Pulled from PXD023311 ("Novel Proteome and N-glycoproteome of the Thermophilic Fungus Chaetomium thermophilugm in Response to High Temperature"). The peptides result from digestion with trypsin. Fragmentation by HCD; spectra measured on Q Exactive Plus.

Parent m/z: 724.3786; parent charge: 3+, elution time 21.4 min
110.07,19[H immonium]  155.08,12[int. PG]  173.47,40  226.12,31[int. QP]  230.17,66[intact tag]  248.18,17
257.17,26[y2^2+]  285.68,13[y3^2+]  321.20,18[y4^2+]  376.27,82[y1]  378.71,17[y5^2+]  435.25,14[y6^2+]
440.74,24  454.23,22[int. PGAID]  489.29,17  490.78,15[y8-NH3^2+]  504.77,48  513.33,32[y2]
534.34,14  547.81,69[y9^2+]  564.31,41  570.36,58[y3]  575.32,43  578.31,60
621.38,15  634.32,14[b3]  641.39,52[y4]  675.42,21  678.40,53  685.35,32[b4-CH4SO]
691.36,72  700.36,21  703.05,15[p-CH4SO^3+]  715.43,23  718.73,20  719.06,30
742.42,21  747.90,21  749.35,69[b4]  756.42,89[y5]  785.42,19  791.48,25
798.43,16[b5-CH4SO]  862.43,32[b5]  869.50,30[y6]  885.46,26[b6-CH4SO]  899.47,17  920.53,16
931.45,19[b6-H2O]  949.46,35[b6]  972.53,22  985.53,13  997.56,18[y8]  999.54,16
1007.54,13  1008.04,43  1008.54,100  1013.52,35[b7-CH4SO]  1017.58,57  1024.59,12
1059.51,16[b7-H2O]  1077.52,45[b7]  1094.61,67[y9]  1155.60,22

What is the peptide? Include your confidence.
1. [TMT6plex]-M[Oxidation]WADLSQPGAIDAGHK[TMT6plex] [99%]

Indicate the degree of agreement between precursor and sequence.
The calculated value is m/z 724.3822, and the resulting error is -4.9 ppm.

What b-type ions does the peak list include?
b3, b4, b5, b6 and b7.

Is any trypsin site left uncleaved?
No site was missed.